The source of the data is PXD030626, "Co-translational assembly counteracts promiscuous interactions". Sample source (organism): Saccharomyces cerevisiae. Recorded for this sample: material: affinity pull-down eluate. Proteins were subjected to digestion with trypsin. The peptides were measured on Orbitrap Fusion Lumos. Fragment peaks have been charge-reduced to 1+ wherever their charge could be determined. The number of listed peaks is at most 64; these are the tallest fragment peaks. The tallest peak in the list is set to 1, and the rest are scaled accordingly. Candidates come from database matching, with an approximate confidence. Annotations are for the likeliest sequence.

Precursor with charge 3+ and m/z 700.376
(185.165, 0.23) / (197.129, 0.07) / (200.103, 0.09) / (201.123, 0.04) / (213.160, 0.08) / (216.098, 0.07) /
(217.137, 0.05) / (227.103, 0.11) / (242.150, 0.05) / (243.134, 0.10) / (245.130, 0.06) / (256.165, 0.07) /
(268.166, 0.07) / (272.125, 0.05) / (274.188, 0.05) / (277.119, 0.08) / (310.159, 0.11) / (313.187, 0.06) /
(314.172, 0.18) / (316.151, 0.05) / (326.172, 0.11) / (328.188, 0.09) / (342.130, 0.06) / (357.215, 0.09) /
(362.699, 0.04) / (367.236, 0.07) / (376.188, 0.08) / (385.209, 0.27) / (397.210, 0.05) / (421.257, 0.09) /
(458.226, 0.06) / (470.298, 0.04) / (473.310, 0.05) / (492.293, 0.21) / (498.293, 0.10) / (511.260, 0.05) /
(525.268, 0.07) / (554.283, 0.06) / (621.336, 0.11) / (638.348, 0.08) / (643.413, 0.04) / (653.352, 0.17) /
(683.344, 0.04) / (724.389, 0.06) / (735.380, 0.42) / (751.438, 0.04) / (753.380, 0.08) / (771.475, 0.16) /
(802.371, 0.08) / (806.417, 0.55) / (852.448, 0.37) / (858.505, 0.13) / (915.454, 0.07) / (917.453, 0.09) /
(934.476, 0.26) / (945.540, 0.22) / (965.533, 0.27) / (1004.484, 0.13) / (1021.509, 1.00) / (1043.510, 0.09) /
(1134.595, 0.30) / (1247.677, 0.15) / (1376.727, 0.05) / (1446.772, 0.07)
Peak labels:
274.19,y2
421.26,y3
492.29,y4
621.34,y5
735.38,y6
806.42,y7
934.48,y8
1021.51,y9
511.26,y9++
1134.60,y10
1247.68,y11
1446.77,y13
213.16,b2
328.19,b3
554.28,b5
653.35,b6
724.39,b7
852.45,b8
965.53,b9
917.45,y8-NH3
1004.48,y9-NH3
185.17,a2
200.10,internal AQ
201.12,internal LS
216.10,internal SQ
227.10,internal PE
242.15,internal QL
313.19,internal AQL
326.17,internal LDP
342.13,internal DPE
397.21,internal PEVA
525.27,internal PEVAQ
638.35,internal PEVAQL
Leading candidate: VLDPEVAQLLSQANEAFVR - very high, 99%
Mods: none; Organism: Saccharomyces cerevisiae; Observed mass: 2098.106 Da; Residues whose order the peaks leave open: V1-L2, P4-E5, V18-R19